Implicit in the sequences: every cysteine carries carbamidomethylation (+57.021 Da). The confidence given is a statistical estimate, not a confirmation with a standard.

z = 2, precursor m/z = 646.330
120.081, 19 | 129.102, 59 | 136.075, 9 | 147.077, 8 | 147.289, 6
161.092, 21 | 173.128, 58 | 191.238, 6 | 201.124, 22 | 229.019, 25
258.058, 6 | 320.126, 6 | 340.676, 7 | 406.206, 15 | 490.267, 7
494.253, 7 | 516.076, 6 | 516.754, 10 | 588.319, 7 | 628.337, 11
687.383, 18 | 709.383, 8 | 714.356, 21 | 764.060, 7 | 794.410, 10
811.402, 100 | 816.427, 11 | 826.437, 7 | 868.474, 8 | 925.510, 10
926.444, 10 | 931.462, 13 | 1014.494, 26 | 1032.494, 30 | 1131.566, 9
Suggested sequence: KSLGMAVEDTVAA
Probability: 0.99
Also possible: none in contention
Modified residues: none; Monoisotopic mass: 1290.6490 Da; Intensity explained: 24%; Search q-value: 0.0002; Protein: Ketimine reductase mu-crystallin (CRYM, Q14894); Precursor neutral mass: 1290.645 Da
Annotation: 1032.494 is b10, 1014.494 is b10-H2O, 161.092 is y2, 687.383 is b7, 931.462 is b9, 816.427 is b8, 516.754 is b10(2+), 1131.566 is b11, 588.319 is b6

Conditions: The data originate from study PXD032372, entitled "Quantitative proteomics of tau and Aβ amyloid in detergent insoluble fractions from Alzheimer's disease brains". Organism of origin: Homo sapiens. Recorded for this sample: material: frontal cortex; clinical group: Alzheimer's disease. The peptides result from digestion with Lys-N. Spectra were recorded on Orbitrap Eclipse using HCD fragmentation.